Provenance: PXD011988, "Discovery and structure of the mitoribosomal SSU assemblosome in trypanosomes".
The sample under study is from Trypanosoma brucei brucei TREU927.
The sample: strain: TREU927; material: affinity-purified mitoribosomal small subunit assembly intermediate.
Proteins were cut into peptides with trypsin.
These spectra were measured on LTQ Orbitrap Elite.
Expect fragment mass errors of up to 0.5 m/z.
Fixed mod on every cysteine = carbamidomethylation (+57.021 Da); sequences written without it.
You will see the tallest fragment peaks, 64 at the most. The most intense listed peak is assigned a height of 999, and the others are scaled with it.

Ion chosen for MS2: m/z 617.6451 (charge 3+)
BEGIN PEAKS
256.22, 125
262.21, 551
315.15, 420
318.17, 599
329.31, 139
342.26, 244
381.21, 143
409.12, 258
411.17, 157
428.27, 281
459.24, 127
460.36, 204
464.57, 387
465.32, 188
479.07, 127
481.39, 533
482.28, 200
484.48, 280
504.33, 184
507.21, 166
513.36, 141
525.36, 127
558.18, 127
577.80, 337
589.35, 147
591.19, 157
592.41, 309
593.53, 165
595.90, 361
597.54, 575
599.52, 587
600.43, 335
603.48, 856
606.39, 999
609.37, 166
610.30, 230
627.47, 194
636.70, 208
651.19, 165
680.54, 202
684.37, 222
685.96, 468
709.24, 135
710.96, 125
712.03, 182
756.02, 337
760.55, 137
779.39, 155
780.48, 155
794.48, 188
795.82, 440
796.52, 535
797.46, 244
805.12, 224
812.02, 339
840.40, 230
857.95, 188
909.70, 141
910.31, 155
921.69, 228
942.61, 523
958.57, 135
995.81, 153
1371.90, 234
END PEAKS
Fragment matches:
- 318.17: y3
- 342.26: b3
- 481.39: y4
- 482.28: y4+i
- 484.48: b5
- 597.54: b6
- 610.30: y5
- 680.54: b7-18
- 684.37: y11^2
- 685.96: b12^2
- 779.39: y6-17
- 795.82: b14^2
- 796.52: y6
- 797.46: y6+i
- 812.02: y14^2
- 909.70: y7
- 942.61: b9
Peptide candidates:
- IDIAALTDELWEYGNK - 99%
Modifications: none | Chemical formula: C84H127N19O28 | Theoretical neutral mass: 1849.9098 Da | Error: +2.0 ppm | Bond coverage: 10 of 15 | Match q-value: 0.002 | Measured neutral mass: 1849.913 Da | Order not fixed by the main ion series: I1-D2, T7-E9, N15-K16